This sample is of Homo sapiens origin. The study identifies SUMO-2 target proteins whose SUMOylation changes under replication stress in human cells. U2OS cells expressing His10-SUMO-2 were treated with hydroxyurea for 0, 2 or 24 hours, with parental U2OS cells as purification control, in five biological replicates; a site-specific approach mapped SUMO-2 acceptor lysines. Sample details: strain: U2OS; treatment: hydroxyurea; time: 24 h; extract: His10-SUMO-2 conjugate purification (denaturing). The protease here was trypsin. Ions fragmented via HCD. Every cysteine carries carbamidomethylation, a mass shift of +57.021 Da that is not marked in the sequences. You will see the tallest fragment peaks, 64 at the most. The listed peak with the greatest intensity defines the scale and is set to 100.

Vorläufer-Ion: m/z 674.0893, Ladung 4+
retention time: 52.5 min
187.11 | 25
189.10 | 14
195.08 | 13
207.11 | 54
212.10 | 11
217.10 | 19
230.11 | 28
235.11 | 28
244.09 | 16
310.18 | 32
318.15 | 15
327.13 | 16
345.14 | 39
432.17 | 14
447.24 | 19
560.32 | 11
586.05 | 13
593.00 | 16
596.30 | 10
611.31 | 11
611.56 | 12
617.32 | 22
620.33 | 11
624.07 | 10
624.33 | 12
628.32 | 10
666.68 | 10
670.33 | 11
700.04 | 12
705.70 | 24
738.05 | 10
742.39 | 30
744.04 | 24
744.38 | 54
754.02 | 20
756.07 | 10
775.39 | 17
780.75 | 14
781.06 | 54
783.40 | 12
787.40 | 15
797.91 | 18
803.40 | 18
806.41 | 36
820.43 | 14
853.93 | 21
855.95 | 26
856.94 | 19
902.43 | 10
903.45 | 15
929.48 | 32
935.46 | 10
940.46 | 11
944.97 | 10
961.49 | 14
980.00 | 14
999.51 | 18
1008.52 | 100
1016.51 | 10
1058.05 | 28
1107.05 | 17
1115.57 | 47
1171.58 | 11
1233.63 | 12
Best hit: FSTQDVGTFVQHIHRHNEIHYK, near certain
Elemental formula: C121H177N37O34 | Error: +0.8 ppm | Share of listed intensity explained: 65% | Protein match: Zinc finger protein 518A (ZNF518A, Q6AHZ1) | Taxon: Homo sapiens | Neutral mass: 2692.328 Da | Residues whose order the peaks leave open: F1-S2, T3-Q4, H12-I13, H14-R15, N17-E18, Y21-K22
Fragment ions: 207.11 a2, 212.10 int(TQ-H2O), 217.10 b2-H2O, 230.11 int(TQ), 235.11 b2, 244.09 int(QD), 310.18 y2, 318.15 b3-H2O, 327.13 int(TQD-H2O), 345.14 int(TQD), 432.17 int(STQD), 447.24 y3, 560.32 y4, 617.32 y9²⁺, 705.70 y17³⁺, 742.39 y11²⁺, 744.04 y18³⁺, 744.38 y18³⁺ isotope, 797.91 y12-NH3²⁺, 803.40 y6, 806.41 y12²⁺, 820.43 y20³⁺, 855.95 y13²⁺, 929.48 y14²⁺, 940.46 y7, 980.00 y15²⁺, 999.51 y16-H2O²⁺, 1008.52 y16²⁺, 1058.05 y17²⁺, 1107.05 y18-NH3²⁺, 1115.57 y18²⁺, 1233.63 y9